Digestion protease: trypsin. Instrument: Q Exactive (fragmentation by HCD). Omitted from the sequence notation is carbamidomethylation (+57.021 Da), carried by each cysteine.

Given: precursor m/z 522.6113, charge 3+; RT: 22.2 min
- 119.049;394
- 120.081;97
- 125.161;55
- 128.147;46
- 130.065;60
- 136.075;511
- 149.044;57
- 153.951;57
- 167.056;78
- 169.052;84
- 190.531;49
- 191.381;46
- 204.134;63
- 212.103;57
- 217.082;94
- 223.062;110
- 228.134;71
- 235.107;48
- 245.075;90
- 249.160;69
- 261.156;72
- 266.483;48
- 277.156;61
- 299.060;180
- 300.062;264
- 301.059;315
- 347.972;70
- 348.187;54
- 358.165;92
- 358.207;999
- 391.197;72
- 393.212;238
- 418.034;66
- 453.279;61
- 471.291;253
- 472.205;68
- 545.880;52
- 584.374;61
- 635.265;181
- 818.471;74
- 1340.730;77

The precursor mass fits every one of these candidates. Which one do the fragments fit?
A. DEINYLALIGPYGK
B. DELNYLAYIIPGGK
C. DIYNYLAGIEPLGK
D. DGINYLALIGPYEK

B, peptide DELNYLAYIIPGGK.

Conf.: very high
Ion assignments:
m/z 204.134: y2
m/z 261.156: y3
m/z 358.207: y4
m/z 471.291: y5
m/z 584.374: y6
m/z 818.471: y8
m/z 245.075: b2
m/z 358.165: b3
m/z 472.205: b4
m/z 635.265: b5
m/z 217.082: a2
m/z 212.103: PGG internal
m/z 228.134: LN internal
m/z 235.107: AY internal
m/z 249.160: YL-CO internal
m/z 277.156: YL internal
m/z 348.187: YLA internal
m/z 391.197: LNY internal
m/z 136.075: Imm-Y